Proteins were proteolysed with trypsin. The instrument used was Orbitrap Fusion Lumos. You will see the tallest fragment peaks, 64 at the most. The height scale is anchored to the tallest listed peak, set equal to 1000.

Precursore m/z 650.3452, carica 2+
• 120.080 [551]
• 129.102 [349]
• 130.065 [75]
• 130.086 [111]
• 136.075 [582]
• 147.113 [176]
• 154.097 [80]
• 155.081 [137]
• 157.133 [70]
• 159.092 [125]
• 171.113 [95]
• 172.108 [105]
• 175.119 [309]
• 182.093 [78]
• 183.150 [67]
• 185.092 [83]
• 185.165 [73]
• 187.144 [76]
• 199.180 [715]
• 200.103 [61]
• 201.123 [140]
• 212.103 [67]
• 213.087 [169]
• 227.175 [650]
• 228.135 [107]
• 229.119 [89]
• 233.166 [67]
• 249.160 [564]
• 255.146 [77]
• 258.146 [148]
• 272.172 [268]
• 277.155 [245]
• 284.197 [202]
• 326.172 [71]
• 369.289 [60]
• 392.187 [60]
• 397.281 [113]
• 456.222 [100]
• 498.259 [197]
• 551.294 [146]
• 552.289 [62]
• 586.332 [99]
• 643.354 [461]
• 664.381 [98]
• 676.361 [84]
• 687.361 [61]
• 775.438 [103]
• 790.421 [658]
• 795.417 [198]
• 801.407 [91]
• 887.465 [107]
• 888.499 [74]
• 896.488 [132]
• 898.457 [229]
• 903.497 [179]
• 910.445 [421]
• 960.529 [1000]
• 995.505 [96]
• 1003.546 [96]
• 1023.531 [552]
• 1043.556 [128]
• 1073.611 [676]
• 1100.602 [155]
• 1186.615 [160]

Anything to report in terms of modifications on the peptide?
No, none to report.

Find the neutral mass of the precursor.
M = (m/z − 1.00728) × 2 = 1298.676 Da.

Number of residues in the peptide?
10 residues in total.

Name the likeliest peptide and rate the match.
IYLDMLNVYR
Reliability: secure
Other candidates: none found

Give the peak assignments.
136.075 [immonium Y], 249.160 [a2], 1023.531 [y8], 910.445 [y7], 175.119 [y1], 277.155 [b2], 795.417 [y6], 551.294 [y4], 664.381 [y5]

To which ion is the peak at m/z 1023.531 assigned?
The peak at m/z 1023.531 comes from y8, that is, the last 8 residues (LDMLNVYR), charge 1+.